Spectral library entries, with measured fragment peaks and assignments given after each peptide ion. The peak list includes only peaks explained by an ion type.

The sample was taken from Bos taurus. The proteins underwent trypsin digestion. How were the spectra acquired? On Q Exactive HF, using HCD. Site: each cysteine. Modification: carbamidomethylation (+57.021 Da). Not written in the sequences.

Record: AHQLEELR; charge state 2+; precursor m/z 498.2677
158.092   27 y1-NH3
175.119   149 y1
181.109   215 a2
191.092   20 b2-H2O
209.103   1000 b2
215.139   24 LE-CO internal
243.135   21 LE internal
266.125   58 HQ internal
271.176   23 y2-NH3
288.203   273 y2
319.152   35 b3-H2O
320.133   24 b3-NH3
337.162   207 b3
385.210   34 y6-H2O 2+
417.245   62 y3
462.748   382 y7 2+
489.755   93 parent-NH3 2+
546.288   126 y4
579.287   22 b5
659.373   482 y5
769.427   191 y6-H2O
770.410   253 y6-NH3
787.431   933 y6
Match probability: 99%